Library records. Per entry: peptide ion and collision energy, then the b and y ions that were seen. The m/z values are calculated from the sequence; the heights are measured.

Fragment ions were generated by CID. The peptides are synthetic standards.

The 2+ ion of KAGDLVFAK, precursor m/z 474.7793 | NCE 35
147.113 6 y1
200.139 6 b2
218.150 8 y2
365.218 18 y3
366.208 3 b7 2+
372.188 13 b4
464.287 5 y4
485.272 2 b5
577.371 26 y5
584.340 11 b6
692.398 4 y6
731.409 13 b7
749.419 56 y7
802.446 22 b8
820.456 100 y8

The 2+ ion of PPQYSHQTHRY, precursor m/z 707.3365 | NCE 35
323.171 6 b3
338.182 7 y2
421.207 3 y6 2+
464.723 1 y7 2+
475.241 10 y3
486.235 4 b4
546.255 4 y8 2+
573.267 2 b5
576.289 14 y4
610.284 4 y9 2+
616.800 23 b10 2+
658.810 100 y10 2+
838.384 3 b7
841.406 6 y6
928.438 13 y7
939.432 4 b8
1091.502 15 y8
1219.560 6 y9
1316.613 4 y10

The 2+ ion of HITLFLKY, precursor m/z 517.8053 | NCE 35
182.081 20 y1
251.150 26 b2
310.176 18 y2
342.210 2 y5 2+
352.198 2 b3
423.260 5 y3
427.268 10 b7 2+
465.282 5 b4
570.329 4 y4
612.350 27 b5
683.413 3 y5
725.434 100 b6
784.460 48 y6
853.529 18 b7
897.544 9 y7

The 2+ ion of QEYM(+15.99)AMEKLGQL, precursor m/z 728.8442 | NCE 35
258.108 1 b2
260.160 3 y2
317.182 4 y3
421.172 3 b3
430.266 6 y4
445.244 2 y8 2+
514.215 4 b8 2+
518.762 2 y9 2+
558.361 23 y5
568.207 10 b4
570.757 16 b9 2+
599.268 13 b10 2+
600.294 13 y10 2+
639.244 18 b5
663.297 100 b11 2+
664.815 6 y11 2+
687.404 30 y6
770.285 19 b6
818.444 17 y7
889.481 25 y8
899.327 27 b7
1027.422 16 b8
1036.517 13 y9
1140.506 32 b9
1197.528 19 b10
1199.580 3 y10

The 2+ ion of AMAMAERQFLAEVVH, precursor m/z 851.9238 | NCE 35
255.145 6 y2
354.214 6 y3
483.256 6 y4
518.739 4 b9 2+
549.806 2 y9 2+
554.293 14 y5
575.281 15 b10 2+
605.242 2 b6
610.799 18 b11 2+
649.846 3 y11 2+
667.377 7 y6
675.321 54 b12 2+
715.366 5 y12 2+
724.855 15 b13 2+
750.885 9 y13 2+
761.343 6 b7
774.389 6 b14 2+
814.446 8 y7
816.405 5 y14 2+
889.402 7 b8
942.504 2 y8
1036.470 17 b9
1098.605 7 y9
1149.554 33 b10
1220.591 24 b11
1227.648 2 y10
1298.685 3 y11
1349.634 32 b12
1448.703 55 b13
1547.771 100 b14

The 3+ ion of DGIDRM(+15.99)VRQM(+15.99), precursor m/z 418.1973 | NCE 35
166.053 3 y1
173.056 5 b2
286.140 9 b3
294.112 7 y2
348.662 2 y5 2+
352.655 2 b6 2+
401.167 8 b4
402.189 7 b7 2+
426.713 8 y6 2+
450.213 13 y3
480.240 8 b8 2+
484.226 100 y7 2+
540.768 36 y8 2+
544.269 7 b9 2+
549.281 8 y4
557.268 3 b5
569.279 13 y9 2+

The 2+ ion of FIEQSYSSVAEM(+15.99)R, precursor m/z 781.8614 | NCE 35
261.160 9 b2
322.154 16 y2
390.202 12 b3
398.187 2 y7 2+
451.197 34 y3
518.261 13 b4
522.234 100 y4
523.235 17 y9 2+
587.264 8 y10 2+
605.293 20 b5
621.302 21 y5
651.785 23 y11 2+
708.334 53 y6
768.356 21 b6
795.367 90 y7
855.388 13 b7
942.420 5 b8
958.430 55 y8
1041.489 18 b9
1045.462 61 y9
1112.526 9 b10
1173.521 31 y10
1241.568 5 b11
1302.563 18 y11
1388.604 3 b12

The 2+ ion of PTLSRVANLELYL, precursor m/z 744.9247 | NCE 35
295.165 20 y2
408.249 6 y3
420.240 3 b8 2+
476.782 5 b9 2+
537.292 9 y4
541.304 51 b10 2+
545.816 3 y9 2+
555.325 7 b5
589.332 39 y10 2+
597.846 100 b11 2+
645.874 5 y11 2+
650.376 10 y5
654.393 14 b6
679.377 92 b12 2+
696.398 6 y12 2+
725.430 21 b7
764.419 4 y6
835.456 8 y7
839.473 19 b8
934.524 4 y8
952.557 37 b9
1081.600 41 b10
1090.625 2 y9
1177.658 6 y10
1194.684 54 b11
1290.742 2 y11

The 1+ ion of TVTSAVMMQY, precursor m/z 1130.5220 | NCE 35
389.203 4 b4
441.180 3 y3
460.240 4 b5
559.309 24 b6
572.221 14 y4
671.289 11 y5
690.349 40 b7
742.326 5 y6
821.390 47 b8
829.358 6 y7
930.406 17 y8
949.448 100 b9

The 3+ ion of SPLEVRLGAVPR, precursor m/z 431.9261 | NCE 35
175.119 2 y1
185.092 9 b2
272.172 3 y2
298.176 7 b3
341.698 5 b6 2+
371.240 21 y3
384.746 4 y7 2+
398.240 2 b7 2+
434.280 2 y8 2+
442.277 3 y4
499.299 69 y5
511.803 1 b10 2+
526.287 2 b5
555.343 100 y10 2+
560.330 2 b11 2+
603.870 4 y11 2+
612.383 5 y6

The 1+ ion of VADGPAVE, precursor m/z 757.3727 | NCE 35
415.219 9 y4
440.214 18 b5
472.240 7 y5
511.251 16 b6
587.267 15 y6
610.320 100 b7
658.304 1 y7

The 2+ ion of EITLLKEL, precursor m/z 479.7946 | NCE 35
243.134 14 b2
261.145 5 y2
344.182 2 b3
349.726 2 b6 2+
358.731 7 y6 2+
389.239 100 y3
414.247 13 b7 2+
415.273 6 y7 2+
457.266 9 b4
502.324 29 y4
570.350 7 b5
615.408 7 y5
698.445 5 b6
716.455 25 y6
827.487 11 b7

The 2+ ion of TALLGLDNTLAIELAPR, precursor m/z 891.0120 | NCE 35
272.172 17 y2
286.176 5 b3
343.209 26 y3
399.260 6 b4
456.282 25 b5
569.366 9 b6
585.336 100 y5
684.393 10 b7
698.420 37 y6
748.428 24 y14 2+
769.457 47 y7
798.436 5 b8
804.970 22 y15 2+
882.541 39 y8
899.483 4 b9
983.588 12 y9
1012.567 12 b10
1083.604 19 b11
1097.631 18 y10
1196.688 43 b12
1212.658 42 y11
1325.731 23 b13
1382.764 36 y13
1438.815 21 b14
1495.848 4 y14
1509.852 23 b15